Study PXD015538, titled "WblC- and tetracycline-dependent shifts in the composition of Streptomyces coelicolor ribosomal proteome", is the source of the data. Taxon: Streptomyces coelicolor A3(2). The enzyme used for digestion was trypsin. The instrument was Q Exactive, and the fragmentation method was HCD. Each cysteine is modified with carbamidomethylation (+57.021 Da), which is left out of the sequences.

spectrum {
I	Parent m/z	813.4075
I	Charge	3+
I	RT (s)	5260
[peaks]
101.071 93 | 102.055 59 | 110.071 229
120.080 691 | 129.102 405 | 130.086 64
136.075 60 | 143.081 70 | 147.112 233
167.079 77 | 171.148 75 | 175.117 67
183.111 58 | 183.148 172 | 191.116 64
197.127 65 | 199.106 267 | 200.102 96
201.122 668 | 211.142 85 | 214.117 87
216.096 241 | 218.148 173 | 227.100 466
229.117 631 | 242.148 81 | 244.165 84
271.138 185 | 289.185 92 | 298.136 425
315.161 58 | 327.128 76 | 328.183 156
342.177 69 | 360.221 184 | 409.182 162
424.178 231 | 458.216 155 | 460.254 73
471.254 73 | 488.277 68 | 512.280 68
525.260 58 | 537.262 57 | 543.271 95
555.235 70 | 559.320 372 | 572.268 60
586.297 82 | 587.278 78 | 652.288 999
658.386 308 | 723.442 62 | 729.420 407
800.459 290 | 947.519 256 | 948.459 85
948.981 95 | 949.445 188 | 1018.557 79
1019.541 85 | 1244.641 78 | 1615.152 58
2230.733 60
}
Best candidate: DLVNTPPNDLDPEAFAAVAQAAAK
Estimated confidence: very high, 99%
Lower-ranked matches: none
Molecular formula: C107H168N28O37; Calculated monoisotopic mass: 2437.2125 Da; Matched intensity: 80%; Bonds covered: 15 of 23; Protein: Probable cytosol aminopeptidase (pepA, Q9S2Q7); Protein positions: 202-225; Residues whose order the peaks leave open: D1-L2, N4-T5, P6-D11, P12-E13
Assignments:
101.071 → immonium Q
102.055 → immonium E
120.080 → immonium F
129.102 → y1-H2O
130.086 → y1-NH3
143.081 → int AA
147.112 → y1
199.106 → int TP
200.102 → int AQ
201.122 → a2
214.117 → int VN
216.096 → int NT
218.148 → y2
227.100 → int PE
229.117 → b2
242.148 → int AAV
271.138 → int AQA
289.185 → y3
298.136 → int PEA
327.128 → int PND
328.183 → b3
342.177 → int AQAA
360.221 → y4
424.178 → int PPND
471.254 → y5-NH3
488.277 → y5
525.260 → b5-H2O
537.262 → int PPNDL
543.271 → b5
555.235 → int PNDLD
559.320 → y6
587.278 → int PEAFAA
652.288 → int PPNDLD
658.386 → y7
729.420 → y8
800.459 → y9
947.519 → y10
948.459 → y19++
1018.557 → y11
1244.641 → y13